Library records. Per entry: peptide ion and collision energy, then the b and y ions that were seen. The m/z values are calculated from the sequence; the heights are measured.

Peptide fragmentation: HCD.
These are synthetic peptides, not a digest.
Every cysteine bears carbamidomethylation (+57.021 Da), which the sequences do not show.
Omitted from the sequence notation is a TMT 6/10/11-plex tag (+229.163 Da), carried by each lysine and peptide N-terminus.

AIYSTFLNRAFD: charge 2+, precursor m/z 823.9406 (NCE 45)
281.113 : 7% y2
301.207 : 100% b1
352.150 : 5% y3
414.291 : 56% b2
508.251 : 7% y4
577.355 : 37% b3
622.294 : 5% y5
648.369 : 4% b9++
664.387 : 28% b4
735.378 : 5% y6
765.434 : 36% b5
882.447 : 5% y7
912.503 : 18% b6
1025.587 : 4% b7
1070.526 : 7% y9
1139.630 : 4% b8
1233.590 : 6% y10
1346.674 : 5% y11

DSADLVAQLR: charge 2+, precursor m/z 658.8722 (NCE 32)
175.119 : 37% y1
288.203 : 5% y2
345.197 : 27% b1
432.229 : 8% b2
487.299 : 8% y4
503.266 : 7% b3
586.367 : 7% y5
618.293 : 100% b4
699.451 : 90% y6
731.377 : 61% b5
814.478 : 14% y7
830.446 : 58% b6
885.515 : 15% y8
901.483 : 48% b7
972.547 : 53% y9
1029.541 : 39% b8
1142.625 : 18% b9

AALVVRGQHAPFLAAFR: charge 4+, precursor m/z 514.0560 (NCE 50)
175.119 : 80% y1
301.207 : 51% b1
322.187 : 13% y2
372.244 : 73% b2
387.907 : 2% b9+++
393.224 : 23% y3
420.287 : 32% b6++
448.798 : 30% b7++
464.262 : 59% y4
485.328 : 100% b3
512.827 : 85% b8++
577.346 : 59% y5
581.356 : 27% b9++
584.397 : 84% b4
616.875 : 6% b10++
665.401 : 2% b11++
683.465 : 27% b5
724.414 : 48% y6
821.467 : 26% y7
866.515 : 3% b15++
892.504 : 2% y8
896.588 : 9% b7
1024.646 : 6% b8

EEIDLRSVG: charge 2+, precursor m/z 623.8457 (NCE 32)
175.108 : 1% y2
359.213 : 5% b1
418.241 : 1% y4
488.255 : 10% b2
493.279 : 7% b6++
531.325 : 88% y5
536.795 : 3% b7++
586.330 : 3% b8++
601.339 : 7% b3
716.366 : 100% b4
759.436 : 4% y7
829.450 : 5% b5
888.479 : 6% y8

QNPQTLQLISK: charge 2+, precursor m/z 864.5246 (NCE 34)
358.229 : 73% b1
376.276 : 35% y1
463.308 : 75% y2
472.272 : 100% b2
569.324 : 7% b3
576.392 : 36% y3
628.892 : 4% y9++
689.476 : 30% y4
697.383 : 17% b4
798.431 : 23% b5
817.534 : 26% y5
911.515 : 17% b6
930.619 : 17% y6
1031.666 : 15% y7
1039.573 : 22% b7
1152.657 : 17% b8
1159.725 : 4% y8
1256.778 : 27% y9
1265.741 : 10% b9
1352.774 : 3% b10
1370.820 : 12% y10

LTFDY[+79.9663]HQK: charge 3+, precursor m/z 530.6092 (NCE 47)
321.200 : 15% y3++
343.254 : 43% b1
376.276 : 78% y1
442.715 : 6% y4++
444.302 : 41% b2
500.229 : 1% y5++
504.334 : 67% y2
591.370 : 15% b3
641.393 : 9% y3
706.397 : 100% b4
949.427 : 6% b5

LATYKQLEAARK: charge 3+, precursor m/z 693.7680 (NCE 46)
337.729 : 9% y4++
343.254 : 64% b1
376.276 : 100% y1
414.291 : 34% b2
515.339 : 31% b3
518.334 : 13% b5++
532.377 : 4% y2
582.363 : 7% b6++
603.414 : 5% y3
674.451 : 19% y4
678.402 : 8% b4
703.426 : 4% b8++
774.464 : 3% b10++
803.494 : 4% y5
916.578 : 7% y6
1044.636 : 7% y7

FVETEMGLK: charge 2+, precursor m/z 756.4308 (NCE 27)
376.276 : 83% y1
377.239 : 100% b1
476.307 : 57% b2
489.360 : 16% y2
546.381 : 50% y3
605.350 : 78% b3
677.422 : 79% y4
706.397 : 19% b4
806.464 : 27% y5
835.440 : 57% b5
907.512 : 63% y6
966.480 : 34% b6
1023.502 : 21% b7
1036.555 : 51% y7
1135.623 : 54% y8
1136.586 : 41% b8

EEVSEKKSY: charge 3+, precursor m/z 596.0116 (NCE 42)
182.081 : 19% y1
359.213 : 44% b1
488.255 : 100% b2
492.318 : 14% y4++
580.832 : 17% b6++
587.324 : 40% b3
600.355 : 14% y6++
626.371 : 32% y3
649.890 : 20% y7++
674.356 : 26% b4
714.411 : 31% y8++
803.398 : 37% b5
1199.704 : 15% y6

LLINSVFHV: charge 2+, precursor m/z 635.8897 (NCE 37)
118.086 : 4% y1
255.145 : 100% y2
343.254 : 28% b1
402.214 : 18% y3
456.338 : 38% b2
569.422 : 30% b3
577.350 : 8% b8++
683.465 : 31% b4
770.497 : 81% b5
869.566 : 74% b6
1016.634 : 49% b7

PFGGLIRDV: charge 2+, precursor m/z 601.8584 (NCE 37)
233.113 : 15% y2
389.214 : 5% y3
474.291 : 15% b2
485.805 : 35% b7++
531.313 : 10% b3
543.319 : 60% b8++
588.334 : 40% b4
672.404 : 5% y6
701.418 : 100% b5
729.425 : 25% y7
814.502 : 30% b6
876.494 : 20% y8